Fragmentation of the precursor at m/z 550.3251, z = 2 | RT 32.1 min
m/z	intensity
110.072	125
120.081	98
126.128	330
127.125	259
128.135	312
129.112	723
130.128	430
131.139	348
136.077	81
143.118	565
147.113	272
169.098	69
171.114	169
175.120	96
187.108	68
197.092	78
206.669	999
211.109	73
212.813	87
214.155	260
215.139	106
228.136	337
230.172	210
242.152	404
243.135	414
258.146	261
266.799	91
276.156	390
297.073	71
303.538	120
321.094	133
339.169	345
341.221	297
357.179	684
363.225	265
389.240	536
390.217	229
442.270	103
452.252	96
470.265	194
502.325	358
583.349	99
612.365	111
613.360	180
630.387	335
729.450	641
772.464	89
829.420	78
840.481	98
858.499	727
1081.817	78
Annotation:
y1 147.113
y2 276.156
y3 389.240
y4 502.325
y5 630.387
y6 729.450
y7 858.499
b3 242.152
b5 470.265
y2-18 258.146
y5-18 612.365
y5-17 613.360
y7-18 840.481
b5-18 452.252
a3 214.155
a5 442.270
int. EVQ-18 339.169
int. VQI 341.221
int. EVQ 357.179
Candidates:
#1 AGIEVQILEK: 0.99
Formula: C49H86N12O16
Theoretical neutral mass: 1098.6285 Da
Matched intensity: 47%
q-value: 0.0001
Species: Pyrococcus furiosus
Precursor neutral mass: 1098.636 Da
Residues the ladder does not order: A1-I3

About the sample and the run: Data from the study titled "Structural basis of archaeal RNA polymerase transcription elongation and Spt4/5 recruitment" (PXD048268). Sampled organism(s): Pyrococcus furiosus. The sample: material: His-tag affinity eluate from cell lysate; genotype: His-tagged rpoD (RNA polymerase subunit D); treatment: pulldown bait: His-tagged RNA polymerase; time: 12 hours growth; medium: half-strength SME with yeast extract, peptone, pyruvate; setting: 95 °C, anaerobic. Proteins were proteolysed with trypsin. The data come from Q Exactive HF.